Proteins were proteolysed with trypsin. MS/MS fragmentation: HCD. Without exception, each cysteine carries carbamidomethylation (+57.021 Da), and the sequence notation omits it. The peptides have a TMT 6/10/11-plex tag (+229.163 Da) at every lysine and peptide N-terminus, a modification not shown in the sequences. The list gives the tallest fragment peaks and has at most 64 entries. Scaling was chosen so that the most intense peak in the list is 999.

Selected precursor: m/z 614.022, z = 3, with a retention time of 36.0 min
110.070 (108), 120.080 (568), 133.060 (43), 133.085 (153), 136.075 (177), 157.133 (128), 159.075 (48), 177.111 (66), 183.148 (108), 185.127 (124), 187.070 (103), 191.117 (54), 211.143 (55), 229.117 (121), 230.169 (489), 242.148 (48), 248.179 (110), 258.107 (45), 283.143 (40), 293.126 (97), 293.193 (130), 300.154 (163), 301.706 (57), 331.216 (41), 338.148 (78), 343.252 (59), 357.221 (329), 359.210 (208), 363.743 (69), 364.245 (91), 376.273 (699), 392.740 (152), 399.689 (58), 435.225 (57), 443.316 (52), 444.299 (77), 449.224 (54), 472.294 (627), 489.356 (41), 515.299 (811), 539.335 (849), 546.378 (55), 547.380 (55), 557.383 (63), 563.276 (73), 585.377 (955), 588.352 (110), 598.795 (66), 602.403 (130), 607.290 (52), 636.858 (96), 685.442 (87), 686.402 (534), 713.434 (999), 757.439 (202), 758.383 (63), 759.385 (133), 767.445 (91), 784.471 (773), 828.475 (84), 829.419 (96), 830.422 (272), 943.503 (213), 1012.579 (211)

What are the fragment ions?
[(376.273, "y1 +K"), (539.335, "y2 +Y"), (686.402, "y3 +F"), (757.439, "y4 +A"), (828.475, "y5 +A"), (943.503, "y6 +D"), (359.210, "b1 +E"), (472.294, "b2 +I"), (585.377, "b3 +L"), (713.434, "b4 +Q"), (784.471, "b5 +A"), (1012.579, "b7 +LD"), (767.445, "b5-NH3"), (331.216, "a1"), (444.299, "a2"), (557.383, "a3"), (685.442, "a4"), (157.133, "int. AL-CO"), (159.075, "int. DA-CO"), (185.127, "int. AL"), (187.070, "int. DA"), (229.117, "int. LD"), (242.148, "int. LQ"), (258.107, "int. DAA"), (300.154, "int. ALD"), (120.080, "F immonium"), (136.075, "Y immonium"), (230.169, "tag ion")]

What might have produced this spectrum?
EILQALDAAFYK (high)